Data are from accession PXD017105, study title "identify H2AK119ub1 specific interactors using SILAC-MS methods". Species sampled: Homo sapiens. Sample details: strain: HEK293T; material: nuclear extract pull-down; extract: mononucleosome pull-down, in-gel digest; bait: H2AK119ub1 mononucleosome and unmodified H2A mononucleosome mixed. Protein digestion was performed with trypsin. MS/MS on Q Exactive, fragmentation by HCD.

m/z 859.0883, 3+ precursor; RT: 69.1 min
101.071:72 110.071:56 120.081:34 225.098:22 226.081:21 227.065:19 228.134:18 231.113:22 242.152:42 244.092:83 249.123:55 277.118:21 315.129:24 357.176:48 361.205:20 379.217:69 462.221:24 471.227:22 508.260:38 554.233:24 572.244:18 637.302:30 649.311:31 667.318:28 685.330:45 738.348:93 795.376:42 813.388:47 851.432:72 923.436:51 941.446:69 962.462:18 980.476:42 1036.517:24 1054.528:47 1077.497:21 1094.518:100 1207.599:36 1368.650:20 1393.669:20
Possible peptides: {"EFASHLQQLQDALNELTEEHSK(+8)": "confident, 99%"}
Elemental formula: C104[13C]6H171N29[15N]2O40
Share of listed intensity explained: 93%
Source protein: Nuclear mitotic apparatus protein 1 (NUMA1, Q14980)
Protein positions: 329-350
Organism: Homo sapiens
Neutral mass: 2574.243 Da
Residues the ladder does not order: E1-F2, A3-H5, H20-K22
Peaks accounted for: Q immonium (101.071) | H immonium (110.071) | F immonium (120.081) | int SH (225.098) | int LN (228.134) | int QD (244.092) | a2 (249.123) | b2 (277.118) | int QDA (315.129) | int LQD (357.176) | y3-H2O (361.205) | y3 (379.217) | b8-H2O++ (462.221) | b8++ (471.227) | y4 (508.260) | b5-H2O (554.233) | b5 (572.244) | y5 (637.302) | b11++ (649.311) | b6-H2O (667.318) | b6 (685.330) | y6 (738.348) | b7-H2O (795.376) | b7 (813.388) | y7 (851.432) | b8-H2O (923.436) | b8 (941.446) | y8-H2O (962.462) | y8 (980.476) | b9-H2O (1036.517) | b9 (1054.528) | y9-NH3 (1077.497) | y9 (1094.518) | y10 (1207.599) | b12 (1368.650) | y12 (1393.669)